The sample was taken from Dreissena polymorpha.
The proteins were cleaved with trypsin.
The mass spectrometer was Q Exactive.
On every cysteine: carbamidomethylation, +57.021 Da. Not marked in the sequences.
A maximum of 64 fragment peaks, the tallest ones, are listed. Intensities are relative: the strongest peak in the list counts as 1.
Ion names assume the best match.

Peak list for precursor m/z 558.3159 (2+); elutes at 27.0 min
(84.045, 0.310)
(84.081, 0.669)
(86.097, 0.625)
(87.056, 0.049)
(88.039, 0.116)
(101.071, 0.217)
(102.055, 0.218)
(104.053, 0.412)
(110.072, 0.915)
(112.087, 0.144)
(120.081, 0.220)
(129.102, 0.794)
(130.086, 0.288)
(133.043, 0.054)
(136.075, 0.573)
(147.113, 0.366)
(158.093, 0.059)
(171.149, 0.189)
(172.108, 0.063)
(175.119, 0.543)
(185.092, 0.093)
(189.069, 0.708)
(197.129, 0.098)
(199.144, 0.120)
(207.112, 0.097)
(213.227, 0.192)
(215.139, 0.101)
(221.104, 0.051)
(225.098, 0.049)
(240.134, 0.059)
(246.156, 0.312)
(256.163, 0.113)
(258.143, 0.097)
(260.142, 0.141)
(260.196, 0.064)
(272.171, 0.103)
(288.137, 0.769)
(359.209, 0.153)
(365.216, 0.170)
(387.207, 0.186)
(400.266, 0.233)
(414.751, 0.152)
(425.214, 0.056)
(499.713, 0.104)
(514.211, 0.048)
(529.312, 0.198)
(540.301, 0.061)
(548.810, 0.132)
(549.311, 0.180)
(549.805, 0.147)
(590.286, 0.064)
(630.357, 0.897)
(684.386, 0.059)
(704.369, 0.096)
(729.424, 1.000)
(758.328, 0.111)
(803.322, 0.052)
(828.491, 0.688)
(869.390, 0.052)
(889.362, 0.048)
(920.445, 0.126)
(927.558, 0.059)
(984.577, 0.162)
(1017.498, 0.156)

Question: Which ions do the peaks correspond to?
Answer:
* 175.12 = y(1)
* 272.17 = y(2)
* 400.27 = y(3)
* 529.31 = y(4)
* 630.36 = y(5)
* 729.42 = y(6)
* 365.22 = y(6)++
* 828.49 = y(7)
* 414.75 = y(7)++
* 927.56 = y(8)
* 984.58 = y(9)
* 189.07 = b(2)
* 288.14 = b(3)
* 387.21 = b(4)
* 158.09 = y(1)-NH3
* 260.14 = a(3)
* 359.21 = a(4)
* 549.31 = precursor-H2O++
* 549.81 = precursor-NH3++
* 171.15 = VV-CO internal
* 199.14 = VV internal
* 240.13 = EK-H2O internal
* 256.16 = GVV internal
* 258.14 = EK internal
* 84.05 = imm E-H2O
* 84.08 = imm K-NH3
* 102.06 = imm E
* 104.05 = imm M
* 112.09 = imm R-NH3

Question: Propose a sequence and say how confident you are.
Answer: MGVVVTEKPR - very high